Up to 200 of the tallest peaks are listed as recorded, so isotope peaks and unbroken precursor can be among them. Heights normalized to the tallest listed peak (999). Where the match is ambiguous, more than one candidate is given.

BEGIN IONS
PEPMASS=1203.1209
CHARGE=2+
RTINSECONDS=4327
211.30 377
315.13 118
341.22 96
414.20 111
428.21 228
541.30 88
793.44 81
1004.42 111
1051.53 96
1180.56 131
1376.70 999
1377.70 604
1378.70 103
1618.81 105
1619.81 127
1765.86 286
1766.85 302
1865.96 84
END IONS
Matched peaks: 315.13 internal-NAE | 341.22 b3 | 414.20 internal-NAEV | 428.21 internal-LNAE | 541.30 b5 | 793.44 y6 | 1051.53 y8 | 1180.56 y9 | 1376.70 y11 | 1377.70 y11+i | 1378.70 y11+2i | 1618.81 y13 | 1619.81 y13+i | 1765.86 y14 | 1766.85 y14+i
Best match: ILNAEVFNQPVEEEYQELLK
Confidence: 90%
Modified residues: none
Elemental formula: C109H169N25O36
Precursor error: +4.6 ppm
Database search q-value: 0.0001
From protein: ATP-dependent RNA helicase, DEAD/DEAH box family (BruAb1_0121, Q57FP7)
Organism: Brucella abortus

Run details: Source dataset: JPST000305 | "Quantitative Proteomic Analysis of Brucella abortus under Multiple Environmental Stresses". Sample: Brucella abortus. Recorded for this sample: strain: 104-M; material: cells. The peptides come from proteins digested with trypsin. Instrument used: Q Exactive.